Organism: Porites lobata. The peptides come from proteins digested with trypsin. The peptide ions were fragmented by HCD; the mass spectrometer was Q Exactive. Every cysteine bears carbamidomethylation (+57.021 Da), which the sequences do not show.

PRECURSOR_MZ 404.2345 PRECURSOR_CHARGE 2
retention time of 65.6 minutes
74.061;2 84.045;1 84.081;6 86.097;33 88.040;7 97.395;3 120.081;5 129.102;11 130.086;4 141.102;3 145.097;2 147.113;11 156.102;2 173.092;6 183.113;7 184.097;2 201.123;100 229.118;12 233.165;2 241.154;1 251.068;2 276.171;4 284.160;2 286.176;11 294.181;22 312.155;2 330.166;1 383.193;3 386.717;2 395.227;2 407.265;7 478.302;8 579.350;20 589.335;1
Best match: DLTAIFK (prob. 98%)
Mods: none
Chemical formula: C38H62N8O11
Calculated mass: 806.4538 Da
Error: +0.8 ppm
Matched intensity: 91%
Cleavages seen: 5 of 6
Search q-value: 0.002
Neutral mass: 806.454 Da
Order not shown by the fragments: D1-L2
Annotation: immonium T 74.061 | immonium K-17 84.081 | immonium L/I 86.097 | a1 88.040 | immonium F 120.081 | y1-18 129.102 | y1-17 130.086 | internal-TA-28 145.097 | y1 147.113 | internal-TA 173.092 | a2 201.123 | b2 229.118 | y2-18 276.171 | internal-LTA 286.176 | y2 294.181 | b3-18 312.155 | b3 330.166 | b4-18 383.193 | precursor-18^2 395.227 | y3 407.265 | y4 478.302 | y5 579.350